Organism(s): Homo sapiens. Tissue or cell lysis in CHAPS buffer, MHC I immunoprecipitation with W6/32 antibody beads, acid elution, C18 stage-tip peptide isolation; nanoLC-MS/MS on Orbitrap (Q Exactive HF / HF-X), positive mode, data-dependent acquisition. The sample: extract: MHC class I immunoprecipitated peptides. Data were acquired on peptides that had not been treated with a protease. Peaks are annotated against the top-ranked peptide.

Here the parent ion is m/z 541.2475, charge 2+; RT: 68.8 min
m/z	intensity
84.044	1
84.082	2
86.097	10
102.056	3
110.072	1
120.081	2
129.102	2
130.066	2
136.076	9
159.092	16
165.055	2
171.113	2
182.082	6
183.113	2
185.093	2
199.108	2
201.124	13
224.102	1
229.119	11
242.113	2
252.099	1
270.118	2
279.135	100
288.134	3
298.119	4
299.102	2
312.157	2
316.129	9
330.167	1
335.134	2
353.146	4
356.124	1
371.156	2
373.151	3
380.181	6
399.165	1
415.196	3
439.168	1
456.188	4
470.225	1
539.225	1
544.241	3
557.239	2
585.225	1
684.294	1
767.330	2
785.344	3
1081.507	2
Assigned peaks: imm(E-H2O) = 84.044; imm(E) = 102.056; imm(Y) = 136.076; imm(W) = 159.092; TP-CO internal = 171.113; y1 = 182.082; TP internal = 199.108; a2 = 201.124; b2 = 229.119; y2 = 279.135; EW-CO internal = 288.134; EW-H2O internal = 298.119; EW internal = 316.129; WEG internal = 373.151; y3 = 380.181; b3 = 415.196; b4 = 544.241; b6-H2O = 684.294; b7-H2O = 785.344
Leading candidate: VEWEGTTPY [high]
Chemical formula: C50H68N10O17
Theoretical neutral mass: 1080.4764 Da
Mass error: +3.7 ppm
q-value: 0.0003
Source protein: PHD finger protein 19 (PHF19, Q5T6S3)
Taxon: Homo sapiens
Neutral mass: 1080.480 Da
Order taken from the database: V1-E2, G5-T6